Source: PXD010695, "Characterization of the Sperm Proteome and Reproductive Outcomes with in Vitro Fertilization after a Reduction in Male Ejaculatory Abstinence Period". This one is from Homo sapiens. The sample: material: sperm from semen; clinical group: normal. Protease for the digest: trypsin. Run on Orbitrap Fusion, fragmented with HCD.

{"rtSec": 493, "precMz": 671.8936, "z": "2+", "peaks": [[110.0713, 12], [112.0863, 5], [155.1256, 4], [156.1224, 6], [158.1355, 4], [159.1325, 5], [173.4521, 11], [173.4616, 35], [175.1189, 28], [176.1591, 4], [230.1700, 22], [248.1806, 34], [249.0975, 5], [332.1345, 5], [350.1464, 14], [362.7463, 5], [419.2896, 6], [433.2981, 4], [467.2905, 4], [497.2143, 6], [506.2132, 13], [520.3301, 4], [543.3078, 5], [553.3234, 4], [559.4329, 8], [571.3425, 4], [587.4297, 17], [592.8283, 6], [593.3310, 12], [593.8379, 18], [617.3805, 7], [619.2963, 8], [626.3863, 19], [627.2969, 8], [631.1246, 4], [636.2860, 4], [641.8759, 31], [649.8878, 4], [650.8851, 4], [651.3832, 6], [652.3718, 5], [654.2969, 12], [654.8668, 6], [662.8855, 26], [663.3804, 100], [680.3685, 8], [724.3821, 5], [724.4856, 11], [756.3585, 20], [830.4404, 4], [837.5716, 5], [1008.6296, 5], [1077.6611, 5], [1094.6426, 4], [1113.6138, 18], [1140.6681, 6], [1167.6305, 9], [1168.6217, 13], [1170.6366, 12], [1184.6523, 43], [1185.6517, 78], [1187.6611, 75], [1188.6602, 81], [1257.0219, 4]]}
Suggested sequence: (+229.16)-K(+229.16)HIGNC(+57.02)R
Est. probability: 98%
Mods: a TMT 6/10/11-plex tag on the N-terminus, a TMT 6/10/11-plex tag on K1 and carbamidomethylation on C6
Formula: C51[13C]8H101N17[15N]2O14S
Calculated monoisotopic mass: 1341.7705 Da
Mass error: +1.6 ppm
Intensity explained: 29%
Bond coverage: 5 of 6
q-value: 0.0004
What each peak is: 663.3804 is parent-NH3++, 175.1189 is y1+, 662.8855 is parent-H2O++, 230.1700 is cleaved tag, 756.3585 is y6+, 587.4297 is b1+, 506.2132 is y4+, 110.0713 is H immonium, 724.4856 is b2+, 619.2963 is y5+, 559.4329 is a1+, 837.5716 is b3+, 112.0863 is R-NH3 immonium, 1008.6296 is b5+